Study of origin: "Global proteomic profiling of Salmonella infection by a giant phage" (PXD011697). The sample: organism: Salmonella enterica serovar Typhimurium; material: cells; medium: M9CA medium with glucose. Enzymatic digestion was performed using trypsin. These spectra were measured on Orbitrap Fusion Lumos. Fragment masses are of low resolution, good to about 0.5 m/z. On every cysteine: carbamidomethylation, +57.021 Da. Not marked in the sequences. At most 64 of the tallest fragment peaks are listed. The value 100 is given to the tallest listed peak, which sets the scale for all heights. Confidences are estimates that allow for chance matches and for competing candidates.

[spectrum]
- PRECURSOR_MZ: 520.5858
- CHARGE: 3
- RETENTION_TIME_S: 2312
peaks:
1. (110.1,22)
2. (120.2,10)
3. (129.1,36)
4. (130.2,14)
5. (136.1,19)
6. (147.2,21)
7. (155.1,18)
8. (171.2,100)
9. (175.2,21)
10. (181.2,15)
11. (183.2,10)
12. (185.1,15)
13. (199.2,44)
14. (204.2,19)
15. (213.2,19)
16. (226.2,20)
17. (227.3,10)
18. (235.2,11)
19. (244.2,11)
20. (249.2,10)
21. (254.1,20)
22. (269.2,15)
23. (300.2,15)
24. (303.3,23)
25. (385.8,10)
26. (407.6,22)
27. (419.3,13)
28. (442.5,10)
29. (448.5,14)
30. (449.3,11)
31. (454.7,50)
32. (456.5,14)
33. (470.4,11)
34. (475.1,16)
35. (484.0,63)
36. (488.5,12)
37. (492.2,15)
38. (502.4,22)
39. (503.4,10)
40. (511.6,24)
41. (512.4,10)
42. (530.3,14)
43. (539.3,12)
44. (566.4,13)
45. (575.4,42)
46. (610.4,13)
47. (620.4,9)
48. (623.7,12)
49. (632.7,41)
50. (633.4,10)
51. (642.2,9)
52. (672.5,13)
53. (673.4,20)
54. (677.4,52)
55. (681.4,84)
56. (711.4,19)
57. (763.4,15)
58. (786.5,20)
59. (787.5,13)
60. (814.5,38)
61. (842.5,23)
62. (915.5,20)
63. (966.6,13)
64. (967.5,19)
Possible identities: {"VVPDSFTHGTSEQR": "near certain, 99%"}
PTMs: none; Formula: C66H102N20O24; Precursor mass error: -1.3 ppm; Share of listed intensity explained: 43%; Bonds covered: 9 of 13; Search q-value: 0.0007; Observed mass: 1558.736 Da; Order taken from the database: S5-F6, T10-E12
Peak assignments:
171.2  a2
681.4  y12^2+
677.4  y6
454.7  y12^3+
199.2  b2
575.4  y10^2+
632.7  y11^2+
814.5  y7
303.3  y2
110.1  imm H
175.2  y1
915.5  y8
181.2  b2-18
470.4  a5
120.2  imm F
442.5  b8^2+
620.4  y5